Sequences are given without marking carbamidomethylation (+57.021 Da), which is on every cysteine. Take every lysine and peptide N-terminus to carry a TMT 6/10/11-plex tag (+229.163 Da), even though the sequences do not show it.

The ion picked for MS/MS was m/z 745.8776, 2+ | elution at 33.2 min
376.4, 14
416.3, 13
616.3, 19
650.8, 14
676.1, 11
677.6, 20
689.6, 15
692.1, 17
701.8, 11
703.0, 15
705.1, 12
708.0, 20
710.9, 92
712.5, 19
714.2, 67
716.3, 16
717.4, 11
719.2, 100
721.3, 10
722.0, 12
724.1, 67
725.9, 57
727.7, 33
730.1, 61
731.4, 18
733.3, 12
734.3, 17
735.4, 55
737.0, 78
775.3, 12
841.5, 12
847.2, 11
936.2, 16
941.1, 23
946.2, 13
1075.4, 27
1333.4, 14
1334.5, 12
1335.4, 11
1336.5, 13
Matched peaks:
* 416.3 = y3
* 716.3 = b4
* 737.0 = precursor-18^2
* 775.3 = y6
* 847.2 = b5
* 1075.4 = b7
Match: ENNEMVELQR
Match probability: 0.90
PTMs: only the fixed ones
Formula: C58[13C]4H104N17[15N]O22S
Monoisotopic mass: 1489.7398 Da
Intensity explained: 15%
Taxon: Homo sapiens
Precursor neutral mass: 1489.741 Da

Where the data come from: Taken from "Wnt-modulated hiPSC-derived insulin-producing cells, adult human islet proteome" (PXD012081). The sample analysed here came from Homo sapiens. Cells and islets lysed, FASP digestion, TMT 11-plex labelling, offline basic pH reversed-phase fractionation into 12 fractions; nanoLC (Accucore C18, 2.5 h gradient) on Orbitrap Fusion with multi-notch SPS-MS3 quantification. Conditions of this sample: run type: fraction series; material: hiPSC-derived pancreatic endocrine cells and adult pancreatic islets (mixed in TMT pool); extract: basic pH reversed-phase peptide fraction. Proteins were cut into peptides with trypsin. Measured on Orbitrap Fusion (CID). Fragment tolerance: 0.5 m/z.